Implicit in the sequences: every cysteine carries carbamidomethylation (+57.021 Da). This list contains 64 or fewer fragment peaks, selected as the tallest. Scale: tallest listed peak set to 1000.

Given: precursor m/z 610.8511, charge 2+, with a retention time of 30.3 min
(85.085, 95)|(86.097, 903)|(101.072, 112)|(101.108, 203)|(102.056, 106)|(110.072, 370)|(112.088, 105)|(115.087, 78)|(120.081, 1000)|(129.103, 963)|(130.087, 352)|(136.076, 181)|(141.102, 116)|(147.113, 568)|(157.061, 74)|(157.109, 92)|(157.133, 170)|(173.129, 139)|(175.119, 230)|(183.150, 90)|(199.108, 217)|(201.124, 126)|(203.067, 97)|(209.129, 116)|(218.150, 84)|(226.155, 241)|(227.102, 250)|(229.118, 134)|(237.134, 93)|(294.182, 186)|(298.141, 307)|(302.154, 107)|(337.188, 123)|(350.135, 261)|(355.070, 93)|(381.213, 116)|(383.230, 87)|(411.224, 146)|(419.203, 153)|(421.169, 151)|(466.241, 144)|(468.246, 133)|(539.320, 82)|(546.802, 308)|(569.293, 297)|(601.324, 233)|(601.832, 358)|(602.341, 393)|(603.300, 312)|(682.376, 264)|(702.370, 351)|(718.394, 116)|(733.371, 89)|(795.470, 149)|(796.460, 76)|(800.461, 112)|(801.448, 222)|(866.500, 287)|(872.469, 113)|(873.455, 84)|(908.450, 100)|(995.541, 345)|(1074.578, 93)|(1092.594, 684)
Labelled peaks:
86.097	imm(L/I)
101.108	a1
102.056	imm(E)
120.081	imm(F)
129.103	y1-18
130.087	y1-17
147.113	y1
199.108	internal PE-28
209.129	b2-17
226.155	b2
227.102	internal PE
294.182	y2
298.141	internal PEA
337.188	b3-18
381.213	y3
411.224	internal PEAL
468.246	y4
539.320	b5
546.802	y10^2
569.293	y5
602.341	precursor-17^2
682.376	y6
795.470	y7
866.500	y8
995.541	y9
1074.578	b10
1092.594	y10
Possible sequences:
- KPEALLTSSFK, 0.99
Mods: none
Chemical formula: C56H93N13O17
Monoisotopic mass: 1219.6812 Da
Mass error: +5.2 ppm
Cleavages seen: 10 of 10
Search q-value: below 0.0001

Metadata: Digested with trypsin. Precursors were fragmented using HCD.